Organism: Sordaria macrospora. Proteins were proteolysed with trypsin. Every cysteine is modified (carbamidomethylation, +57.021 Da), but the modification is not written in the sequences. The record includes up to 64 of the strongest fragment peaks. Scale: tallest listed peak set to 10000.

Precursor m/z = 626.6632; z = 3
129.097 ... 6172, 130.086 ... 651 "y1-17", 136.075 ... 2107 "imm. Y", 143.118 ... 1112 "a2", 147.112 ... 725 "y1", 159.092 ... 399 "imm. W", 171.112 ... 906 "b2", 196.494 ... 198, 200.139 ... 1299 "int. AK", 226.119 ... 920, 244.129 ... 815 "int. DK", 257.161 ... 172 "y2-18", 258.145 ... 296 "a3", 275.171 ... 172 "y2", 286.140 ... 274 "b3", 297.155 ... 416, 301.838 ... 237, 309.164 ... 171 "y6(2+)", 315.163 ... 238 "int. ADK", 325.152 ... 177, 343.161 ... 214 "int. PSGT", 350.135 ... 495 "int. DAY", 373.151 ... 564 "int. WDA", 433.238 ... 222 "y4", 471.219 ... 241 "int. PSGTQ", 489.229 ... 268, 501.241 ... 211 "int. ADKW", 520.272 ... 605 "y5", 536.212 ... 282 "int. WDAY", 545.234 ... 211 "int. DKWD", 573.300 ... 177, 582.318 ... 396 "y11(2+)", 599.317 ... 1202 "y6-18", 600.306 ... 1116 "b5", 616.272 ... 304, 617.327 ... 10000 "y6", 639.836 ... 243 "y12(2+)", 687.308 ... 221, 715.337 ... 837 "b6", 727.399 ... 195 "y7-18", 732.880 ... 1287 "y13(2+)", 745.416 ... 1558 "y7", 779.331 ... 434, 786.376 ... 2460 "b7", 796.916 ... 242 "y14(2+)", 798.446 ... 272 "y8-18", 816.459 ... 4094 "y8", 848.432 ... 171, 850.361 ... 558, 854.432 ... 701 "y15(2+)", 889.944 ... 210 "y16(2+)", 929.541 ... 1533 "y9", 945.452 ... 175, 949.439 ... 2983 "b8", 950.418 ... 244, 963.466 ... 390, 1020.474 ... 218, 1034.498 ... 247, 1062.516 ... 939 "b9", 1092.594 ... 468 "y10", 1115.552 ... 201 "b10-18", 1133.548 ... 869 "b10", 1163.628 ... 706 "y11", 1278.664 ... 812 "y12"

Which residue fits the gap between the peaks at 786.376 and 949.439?
Subtraction gives 163.063, which matches the residue mass of tyrosine (Y) (163.063).

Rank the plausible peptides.
#1 VADKWDAYIAKPSGTQK 0.99

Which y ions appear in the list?
y1, y2, y4, y5, y6, y7, y8, y9, y10, y11, y12, y13, y14, y15 and y16.

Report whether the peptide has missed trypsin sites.
Yes: after K4 (1 in all).